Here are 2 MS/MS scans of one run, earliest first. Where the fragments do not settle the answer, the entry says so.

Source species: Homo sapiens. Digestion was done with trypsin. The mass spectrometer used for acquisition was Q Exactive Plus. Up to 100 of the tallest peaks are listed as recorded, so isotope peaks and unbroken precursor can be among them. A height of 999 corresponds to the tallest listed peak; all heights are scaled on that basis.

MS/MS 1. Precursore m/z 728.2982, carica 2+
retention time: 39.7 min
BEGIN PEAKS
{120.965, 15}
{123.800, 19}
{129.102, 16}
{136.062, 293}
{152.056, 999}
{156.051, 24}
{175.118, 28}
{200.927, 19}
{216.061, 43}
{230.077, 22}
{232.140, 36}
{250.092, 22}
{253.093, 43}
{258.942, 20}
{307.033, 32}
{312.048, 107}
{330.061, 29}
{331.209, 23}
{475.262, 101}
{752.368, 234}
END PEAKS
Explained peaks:
175.118 → y1
232.140 → y2
ID: KS(+79.97)PAFMPFS(+79.97)AGR [outside chance]

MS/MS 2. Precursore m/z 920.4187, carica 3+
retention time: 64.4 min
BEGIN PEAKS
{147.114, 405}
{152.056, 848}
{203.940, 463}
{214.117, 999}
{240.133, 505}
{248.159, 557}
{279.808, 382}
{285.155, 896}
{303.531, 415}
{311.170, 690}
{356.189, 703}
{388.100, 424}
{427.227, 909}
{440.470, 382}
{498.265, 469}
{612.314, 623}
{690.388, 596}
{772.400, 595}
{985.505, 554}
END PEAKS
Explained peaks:
147.114 → y1
248.159 → y2
690.388 → y6
214.117 → b3
285.155 → b4
356.189 → b5
427.227 → b6
498.265 → b7
985.505 → b12
240.133 → int(AAP)
ID: AAAAAAAATMALAAPSS(+79.97)PTPES(+79.97)PTMLTK [outside chance]; AAAAAAAATMALAAPSSPT(+79.97)PES(+79.97)PTMLTK [outside chance]; AAAAAAAATMALAAPSS(+79.97)PT(+79.97)PESPTMLTK [outside chance]; AAAAAAAATMALAAPS(+79.97)SPTPES(+79.97)PTMLTK [outside chance]